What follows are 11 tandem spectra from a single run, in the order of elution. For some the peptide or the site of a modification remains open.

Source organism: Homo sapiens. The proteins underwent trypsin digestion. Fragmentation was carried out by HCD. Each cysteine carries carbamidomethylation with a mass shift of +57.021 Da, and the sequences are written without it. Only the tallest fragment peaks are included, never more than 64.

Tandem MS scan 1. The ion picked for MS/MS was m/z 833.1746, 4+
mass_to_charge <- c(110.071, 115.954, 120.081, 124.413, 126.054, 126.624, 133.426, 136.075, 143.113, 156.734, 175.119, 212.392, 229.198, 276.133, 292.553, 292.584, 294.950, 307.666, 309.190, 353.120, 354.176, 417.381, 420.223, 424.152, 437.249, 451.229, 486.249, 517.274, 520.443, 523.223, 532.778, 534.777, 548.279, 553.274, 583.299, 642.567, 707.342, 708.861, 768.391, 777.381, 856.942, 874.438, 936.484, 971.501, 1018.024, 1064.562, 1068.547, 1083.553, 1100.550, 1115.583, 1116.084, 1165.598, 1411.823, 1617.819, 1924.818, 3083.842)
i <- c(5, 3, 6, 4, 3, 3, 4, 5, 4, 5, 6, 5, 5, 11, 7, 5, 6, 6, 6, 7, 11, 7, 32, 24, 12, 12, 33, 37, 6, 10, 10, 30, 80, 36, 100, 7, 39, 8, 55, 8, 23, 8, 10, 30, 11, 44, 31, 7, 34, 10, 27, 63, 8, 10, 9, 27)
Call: APQQQPPPQQPPPPQPPPQQPPPPPSYSPAR isolated at M+1, 90%
Species: Homo sapiens
Observed mass: 3328.669 Da (M+1 peak)
Residues the ladder does not order: A1-Q5, P6-Q10, P13-Q15, P16-Q20, P25-A30
Peak annotations: 136.075 imm Y, 175.119 y1, 354.176 internal PQQ, 420.223 internal QPPP, 451.229 internal QQPP, 486.249 y9++, 517.274 internal PPPPQ, 534.777 y10++, 548.279 internal PPPQQ, 553.274 b5, 583.299 y11++, 777.381 y7, 856.942 y16++, 874.438 y8, 971.501 y9, 1018.024 y19++, 1068.547 y10, 1100.550 b10, 1165.598 y11

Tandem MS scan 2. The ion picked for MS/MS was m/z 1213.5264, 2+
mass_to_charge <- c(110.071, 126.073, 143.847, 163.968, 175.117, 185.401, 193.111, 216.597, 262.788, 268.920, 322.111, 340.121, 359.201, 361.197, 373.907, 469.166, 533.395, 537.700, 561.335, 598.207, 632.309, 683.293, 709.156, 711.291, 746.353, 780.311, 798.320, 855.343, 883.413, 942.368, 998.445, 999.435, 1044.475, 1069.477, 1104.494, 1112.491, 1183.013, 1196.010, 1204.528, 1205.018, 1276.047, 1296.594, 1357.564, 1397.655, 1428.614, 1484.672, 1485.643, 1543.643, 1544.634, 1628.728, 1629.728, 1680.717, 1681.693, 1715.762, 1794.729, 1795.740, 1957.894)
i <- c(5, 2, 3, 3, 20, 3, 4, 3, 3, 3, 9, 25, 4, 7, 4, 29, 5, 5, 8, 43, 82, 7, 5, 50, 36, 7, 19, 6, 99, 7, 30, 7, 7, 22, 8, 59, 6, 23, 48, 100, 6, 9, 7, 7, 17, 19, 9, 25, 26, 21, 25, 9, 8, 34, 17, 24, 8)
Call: SDHEELSGSSTNLADHNPSSWR, 99%
Precursor error: -6.1 ppm
Species: Homo sapiens
Observed mass: 2425.038 Da
Residues the ladder does not order: S1-D2, N12-L13, P18-S20
Peak annotations: 110.071 imm H, 175.117 y1, 322.111 b3-H2O, 340.121 b3, 361.197 y2, 469.166 b4, 598.207 b5, 632.309 y5, 683.293 a6, 711.291 b6, 746.353 y6, 780.311 b7-H2O, 798.320 b7, 855.343 b8, 883.413 y7, 942.368 b9, 998.445 y8, 1069.477 y9, 1112.491 y20++, 1204.528 precursor-H2O++, 1205.018 precursor-NH3++, 1296.594 y11, 1357.564 b13, 1397.655 y12, 1428.614 b14, 1484.672 y13, 1543.643 b15, 1544.634 b15 iso1, 1628.728 y15, 1629.728 y15 iso1, 1680.717 b16, 1715.762 y16, 1794.729 b17, 1795.740 b17 iso1, 1957.894 y18

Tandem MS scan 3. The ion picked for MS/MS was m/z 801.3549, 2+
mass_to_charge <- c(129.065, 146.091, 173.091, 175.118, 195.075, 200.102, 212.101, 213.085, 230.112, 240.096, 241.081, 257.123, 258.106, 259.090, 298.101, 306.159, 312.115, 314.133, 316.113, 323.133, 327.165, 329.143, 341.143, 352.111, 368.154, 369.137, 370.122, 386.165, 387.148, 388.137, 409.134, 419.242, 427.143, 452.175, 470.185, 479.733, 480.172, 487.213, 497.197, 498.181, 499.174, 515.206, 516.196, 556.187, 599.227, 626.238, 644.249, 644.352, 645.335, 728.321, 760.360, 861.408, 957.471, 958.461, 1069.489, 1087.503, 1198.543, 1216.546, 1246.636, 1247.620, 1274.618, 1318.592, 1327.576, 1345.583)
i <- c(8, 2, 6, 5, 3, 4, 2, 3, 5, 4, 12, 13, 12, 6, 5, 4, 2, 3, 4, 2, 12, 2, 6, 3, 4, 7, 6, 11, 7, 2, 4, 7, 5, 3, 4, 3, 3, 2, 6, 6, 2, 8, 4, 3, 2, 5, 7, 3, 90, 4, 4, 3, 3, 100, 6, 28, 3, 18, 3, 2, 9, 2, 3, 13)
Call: GAQEEEPTDPQ[Deamidated]LMR, 99%
Precursor error: -5.4 ppm
Species: Homo sapiens
Observed mass: 1600.695 Da
Residues the ladder does not order: G1-A2, P10-Q11
Peak annotations: 129.065 b2, 175.118 y1, 200.102 internal AQ, 213.085 internal DP, 230.112 internal QE-CO, 240.096 b3-NH3, 241.081 internal EE-H2O, 257.123 b3, 258.106 internal QE, 259.090 internal EE, 306.159 y2, 314.133 internal PTD, 329.143 internal AQE, 368.154 b4-H2O, 369.137 b4-NH3, 386.165 b4, 387.148 internal QEE, 419.242 y3, 479.733 y8++, 487.213 a5, 497.197 b5-H2O, 498.181 b5-NH3, 515.206 b5, 626.238 b6-H2O, 644.249 b6, 645.335 y5, 728.321 y12-H2O++, 760.360 y6, 861.408 y7, 958.461 y8, 1069.489 y9-H2O, 1087.503 y9, 1198.543 y10-H2O, 1216.546 y10, 1327.576 y11-H2O, 1345.583 y11

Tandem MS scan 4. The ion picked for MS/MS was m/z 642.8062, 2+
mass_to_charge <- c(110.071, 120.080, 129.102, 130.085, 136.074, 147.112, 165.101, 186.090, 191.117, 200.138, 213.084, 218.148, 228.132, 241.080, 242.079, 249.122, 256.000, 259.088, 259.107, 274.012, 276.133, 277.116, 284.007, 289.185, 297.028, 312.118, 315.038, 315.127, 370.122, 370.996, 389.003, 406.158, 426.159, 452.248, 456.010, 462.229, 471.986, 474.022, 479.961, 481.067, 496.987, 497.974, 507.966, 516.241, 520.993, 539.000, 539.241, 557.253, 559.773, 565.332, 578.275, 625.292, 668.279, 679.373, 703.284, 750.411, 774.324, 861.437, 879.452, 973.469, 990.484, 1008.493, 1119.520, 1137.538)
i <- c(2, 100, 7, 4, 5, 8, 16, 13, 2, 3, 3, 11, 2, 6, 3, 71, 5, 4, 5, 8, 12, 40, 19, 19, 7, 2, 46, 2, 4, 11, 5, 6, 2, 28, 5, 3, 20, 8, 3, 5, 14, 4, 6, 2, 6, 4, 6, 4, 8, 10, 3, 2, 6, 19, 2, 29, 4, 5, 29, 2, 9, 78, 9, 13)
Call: FQ[Deamidated]EEANLYAAK, 50% or FQ[Deamidated]EEANIYAAK, 50%
Mass alone cannot separate the I and L versions.
Observed mass: 1283.598 Da
Peak annotations, taking the likeliest candidate: 120.080 imm F, 129.102 y1-H2O, 130.085 y1-NH3, 136.074 imm Y, 147.112 y1, 200.138 y2-H2O, 218.148 y2, 228.132 internal NL, 249.122 a2, 259.107 b2-H2O, 277.116 b2, 289.185 y3, 315.127 internal EAN, 406.158 b3, 452.248 y4, 462.229 internal ANLY, 565.332 y5, 679.373 y6, 750.411 y7, 861.437 y8-H2O, 879.452 y8, 990.484 y9-H2O, 1008.493 y9, 1119.520 y10-H2O, 1137.538 y10

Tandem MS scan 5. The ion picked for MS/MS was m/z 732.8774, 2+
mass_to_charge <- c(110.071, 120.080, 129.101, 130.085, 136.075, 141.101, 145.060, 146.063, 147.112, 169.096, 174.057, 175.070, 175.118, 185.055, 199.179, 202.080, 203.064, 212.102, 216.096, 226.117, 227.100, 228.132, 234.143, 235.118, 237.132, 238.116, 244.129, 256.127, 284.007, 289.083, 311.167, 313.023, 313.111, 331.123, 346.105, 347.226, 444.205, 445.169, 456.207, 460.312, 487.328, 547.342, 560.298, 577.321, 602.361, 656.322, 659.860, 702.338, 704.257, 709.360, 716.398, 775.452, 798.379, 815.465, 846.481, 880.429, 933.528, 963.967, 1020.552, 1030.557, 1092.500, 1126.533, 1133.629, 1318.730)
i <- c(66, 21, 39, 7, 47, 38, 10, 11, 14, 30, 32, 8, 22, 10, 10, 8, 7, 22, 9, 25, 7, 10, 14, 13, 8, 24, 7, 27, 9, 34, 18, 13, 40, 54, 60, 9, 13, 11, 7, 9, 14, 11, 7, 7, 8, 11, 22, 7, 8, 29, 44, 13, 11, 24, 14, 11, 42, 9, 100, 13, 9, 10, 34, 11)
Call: DSQLSSADLSLISK isolated at M+1, 90%
Species: Homo sapiens
Observed mass: 1463.740 Da (M+1 peak)
Residues the ladder does not order: D1-S2, D8-L9
Peak annotations: 129.101 y1-H2O, 130.085 y1-NH3, 147.112 y1, 175.070 a2, 185.055 b2-H2O, 203.064 b2, 234.143 y2, 313.111 b3-H2O, 331.123 b3, 347.226 y3, 444.205 b4, 460.312 y4, 547.342 y5, 775.452 y7, 846.481 y8, 933.528 y9, 1020.552 y10, 1133.629 y11

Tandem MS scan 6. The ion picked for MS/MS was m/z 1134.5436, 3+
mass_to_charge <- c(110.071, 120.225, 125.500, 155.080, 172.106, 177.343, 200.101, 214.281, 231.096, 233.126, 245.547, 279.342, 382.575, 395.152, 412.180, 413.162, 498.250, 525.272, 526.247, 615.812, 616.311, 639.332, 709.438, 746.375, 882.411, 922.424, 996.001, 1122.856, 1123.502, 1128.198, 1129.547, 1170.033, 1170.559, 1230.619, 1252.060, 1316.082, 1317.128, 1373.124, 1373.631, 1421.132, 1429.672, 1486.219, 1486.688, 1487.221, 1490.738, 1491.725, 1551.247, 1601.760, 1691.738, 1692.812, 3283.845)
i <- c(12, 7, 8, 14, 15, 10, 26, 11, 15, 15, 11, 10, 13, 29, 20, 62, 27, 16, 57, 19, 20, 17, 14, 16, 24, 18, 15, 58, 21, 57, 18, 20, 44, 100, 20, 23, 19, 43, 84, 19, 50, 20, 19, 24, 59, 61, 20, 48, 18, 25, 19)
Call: QATEILNEYFYSHLSNPYPSEEAKEELAK isolated at M+1, 60%
Observed mass: 3400.609 Da (M+1 peak)
Peak annotations: 110.071 imm H, 172.106 a2, 200.101 b2, 231.096 internal TE, 412.180 b4-H2O, 413.162 b4-NH3, 525.272 b5-H2O, 526.247 b5-NH3, 615.812 y11++, 616.311 y11++ iso1, 639.332 b6-NH3, 882.411 b8-NH3, 1128.198 precursor-H2O+++, 1230.619 y11, 1373.124 y23++, 1373.631 y23++ iso1, 1429.672 y24++, 1486.219 y25++, 1490.738 y13, 1692.812 b14-NH3

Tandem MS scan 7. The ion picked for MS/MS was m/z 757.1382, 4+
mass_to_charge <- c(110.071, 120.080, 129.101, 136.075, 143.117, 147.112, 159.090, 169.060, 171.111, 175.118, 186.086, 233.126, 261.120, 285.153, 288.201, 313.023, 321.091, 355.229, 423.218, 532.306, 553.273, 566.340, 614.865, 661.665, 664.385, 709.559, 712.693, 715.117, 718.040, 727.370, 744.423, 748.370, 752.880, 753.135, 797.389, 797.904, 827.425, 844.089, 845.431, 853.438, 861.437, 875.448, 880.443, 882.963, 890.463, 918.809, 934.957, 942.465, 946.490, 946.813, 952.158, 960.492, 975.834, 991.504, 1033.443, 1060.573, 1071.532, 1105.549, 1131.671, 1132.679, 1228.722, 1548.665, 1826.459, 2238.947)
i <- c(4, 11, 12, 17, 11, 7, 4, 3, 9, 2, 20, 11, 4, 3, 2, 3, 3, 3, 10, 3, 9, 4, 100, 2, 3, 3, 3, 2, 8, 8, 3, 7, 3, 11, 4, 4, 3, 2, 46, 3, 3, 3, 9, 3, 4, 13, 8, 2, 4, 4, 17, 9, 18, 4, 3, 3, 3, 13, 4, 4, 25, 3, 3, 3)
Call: VATNIMRAWLFQHLTHPYPSEEQKK isolated at M+1, 85% or VATN[Deamidated]IMRAWLFQHLTHPYPSEEQKK, 5%
A deamidated peptide is hard to tell from a heavier isotope of the unmodified one.
Observed mass: 3024.524 Da (M+1 peak)
Residues the ladder does not order: T3-N4, I5-W9, H13-H16, P17-Y18, S20-E21, E22-K24
Peak annotations, taking the likeliest candidate: 110.071 imm H, 120.080 imm F, 129.101 y1-H2O, 136.075 imm Y, 143.117 a2, 147.112 y1, 159.090 imm W, 171.111 b2, 233.126 internal PY-CO, 261.120 internal PY, 423.218 y7++, 532.306 y4, 553.273 y9++, 727.370 b18+++, 748.370 y6, 797.389 y13++, 827.425 y7-H2O, 845.431 y7, 861.437 y14++, 880.443 y21+++, 882.963 b15-H2O++, 934.957 y15++, 952.158 y23+++, 960.492 b16++, 975.834 y24+++, 991.504 y16++, 1105.549 y9

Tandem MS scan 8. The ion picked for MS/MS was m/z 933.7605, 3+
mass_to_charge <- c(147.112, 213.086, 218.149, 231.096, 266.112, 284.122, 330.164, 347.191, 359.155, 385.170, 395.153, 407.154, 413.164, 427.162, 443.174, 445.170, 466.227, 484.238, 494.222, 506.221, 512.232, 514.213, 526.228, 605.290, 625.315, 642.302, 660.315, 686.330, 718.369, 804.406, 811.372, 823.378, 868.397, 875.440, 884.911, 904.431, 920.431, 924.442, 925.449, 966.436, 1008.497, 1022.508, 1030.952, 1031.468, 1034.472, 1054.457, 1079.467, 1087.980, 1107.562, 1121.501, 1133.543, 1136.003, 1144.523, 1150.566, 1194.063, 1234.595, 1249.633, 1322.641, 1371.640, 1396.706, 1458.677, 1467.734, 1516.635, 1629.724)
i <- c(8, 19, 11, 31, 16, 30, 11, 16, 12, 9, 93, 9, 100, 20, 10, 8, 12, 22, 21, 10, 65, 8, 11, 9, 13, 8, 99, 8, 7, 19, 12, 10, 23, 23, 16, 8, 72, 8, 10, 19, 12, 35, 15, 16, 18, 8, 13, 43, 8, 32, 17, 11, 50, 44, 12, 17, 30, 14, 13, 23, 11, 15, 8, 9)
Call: [Gln->pyro-Glu]-QATEVLNEYFYSHLSNPYPSEEAK, 99%
Precursor error: -4.1 ppm
Species: Homo sapiens
Observed mass: 2798.260 Da
Residues the ladder does not order: Q1-T3, P19-E21
Peak annotations: 147.112 y1, 213.086 internal TE-H2O, 218.149 y2, 231.096 internal TE, 266.112 b3-H2O, 284.122 b3, 330.164 y3-NH3, 347.191 y3, 385.170 a4, 395.153 b4-H2O, 407.154 internal NEY, 413.164 b4, 443.174 internal PSEE, 484.238 a5, 494.222 b5-H2O, 512.232 b5, 514.213 internal PSEEA, 625.315 b6, 642.302 y6-H2O, 660.315 y6, 686.330 y12++, 811.372 y14++, 823.378 y7, 868.397 b8, 884.911 y15++, 920.431 y8, 966.436 y16++, 1030.952 y17++, 1031.468 b9, 1034.472 y9, 1079.467 y18-NH3++, 1087.980 y18++, 1121.501 y10, 1136.003 y19-NH3++, 1144.523 y19++, 1194.063 y20++, 1234.595 y11, 1371.640 y12, 1458.677 y13

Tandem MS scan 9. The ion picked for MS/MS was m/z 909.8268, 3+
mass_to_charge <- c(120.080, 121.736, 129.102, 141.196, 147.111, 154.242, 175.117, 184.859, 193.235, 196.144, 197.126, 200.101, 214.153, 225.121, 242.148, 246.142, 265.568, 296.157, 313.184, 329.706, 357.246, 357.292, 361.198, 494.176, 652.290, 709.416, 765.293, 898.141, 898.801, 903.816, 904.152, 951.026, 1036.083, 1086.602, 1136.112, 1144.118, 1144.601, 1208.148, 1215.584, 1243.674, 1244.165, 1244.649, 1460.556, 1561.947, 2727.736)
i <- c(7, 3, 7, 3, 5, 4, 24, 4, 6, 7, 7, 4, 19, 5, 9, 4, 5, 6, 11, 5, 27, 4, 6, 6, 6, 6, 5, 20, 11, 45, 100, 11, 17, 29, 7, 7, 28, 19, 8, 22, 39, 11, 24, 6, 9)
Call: QLAQDTGLTILQVNNWFINARRR, 90%
Precursor error: -5.2 ppm
Observed mass: 2726.459 Da
Residues the ladder does not order: Q1-L2, G7-L8, T9-R22
Peak annotations: 120.080 imm F, 175.117 y1, 200.101 internal AQ, 214.153 a2, 225.121 b2-NH3, 242.148 b2, 296.157 b3-NH3, 313.184 b3, 903.816 precursor-H2O+++, 904.152 precursor-NH3+++, 951.026 y15++, 1036.083 y17++, 1086.602 y18++, 1144.118 y19++, 1208.148 y20++, 1243.674 y21++, 1244.165 y21++ iso1

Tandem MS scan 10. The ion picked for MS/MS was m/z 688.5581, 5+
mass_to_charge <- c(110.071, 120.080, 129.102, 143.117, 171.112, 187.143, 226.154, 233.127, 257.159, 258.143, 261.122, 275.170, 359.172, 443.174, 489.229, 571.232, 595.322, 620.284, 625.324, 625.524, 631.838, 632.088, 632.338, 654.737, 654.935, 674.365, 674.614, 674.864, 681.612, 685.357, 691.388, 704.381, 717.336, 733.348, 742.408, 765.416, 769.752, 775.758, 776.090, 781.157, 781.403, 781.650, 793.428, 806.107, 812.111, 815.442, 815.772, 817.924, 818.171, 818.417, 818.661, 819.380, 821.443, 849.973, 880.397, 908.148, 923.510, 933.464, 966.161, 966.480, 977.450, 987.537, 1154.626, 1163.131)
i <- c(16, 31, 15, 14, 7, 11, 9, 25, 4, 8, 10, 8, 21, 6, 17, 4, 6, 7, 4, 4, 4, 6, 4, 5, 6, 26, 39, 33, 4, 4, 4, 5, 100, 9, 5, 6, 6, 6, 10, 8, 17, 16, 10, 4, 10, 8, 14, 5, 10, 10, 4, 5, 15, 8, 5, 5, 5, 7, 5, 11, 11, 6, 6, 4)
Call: GIFPKVATNIMRAWLFQHLTHPYPSEEQK, 90%
Precursor error: -4.8 ppm
Observed mass: 3437.754 Da
Residues the ladder does not order: G1-I2, F3-W14, L19-T20, S25-E27, Q28-K29
Peak annotations: 110.071 imm H, 120.080 imm F, 129.102 y1-H2O, 143.117 a2, 171.112 b2, 226.154 internal PK, 233.127 internal PY-CO, 257.159 y2-H2O, 258.143 y2-NH3, 261.122 internal PY, 275.170 y2, 359.172 y6++, 443.174 internal PSEE, 489.229 y8++, 571.232 internal PSEEQ, 620.284 y5, 691.388 b13-H2O++, 704.381 b18+++, 717.336 y6, 733.348 y12++, 775.758 b20+++, 776.090 b20+++ iso1, 793.428 b14++, 821.443 b21+++, 849.973 b15++, 880.397 y7, 908.148 b23+++, 923.510 b16++, 977.450 y8, 987.537 b17++, 1154.626 b11-H2O, 1163.131 b20++

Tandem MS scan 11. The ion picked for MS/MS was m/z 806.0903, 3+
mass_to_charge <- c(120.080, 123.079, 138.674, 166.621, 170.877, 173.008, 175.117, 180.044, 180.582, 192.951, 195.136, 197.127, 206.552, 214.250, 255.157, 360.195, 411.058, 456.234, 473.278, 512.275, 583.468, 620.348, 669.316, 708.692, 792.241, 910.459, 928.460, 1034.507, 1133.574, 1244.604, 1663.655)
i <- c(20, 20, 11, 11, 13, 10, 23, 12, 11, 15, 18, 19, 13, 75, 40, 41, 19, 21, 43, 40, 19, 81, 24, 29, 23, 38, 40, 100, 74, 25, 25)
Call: QLAQDTGLTILQVNNWFINAR isolated at M+1, 65% or QLAQDTGLTILQ[Deamidated]VNNWFINAR, 20%
A deamidated peptide is hard to tell from a heavier isotope of the unmodified one.
Observed mass: 2415.249 Da (M+1 peak)
Peak annotations, taking the likeliest candidate: 120.080 imm F, 175.117 y1, 360.195 y3, 473.278 y4, 620.348 y5, 910.459 b9-H2O, 928.460 b9, 1034.507 y8, 1133.574 y9, 1244.604 y10-NH3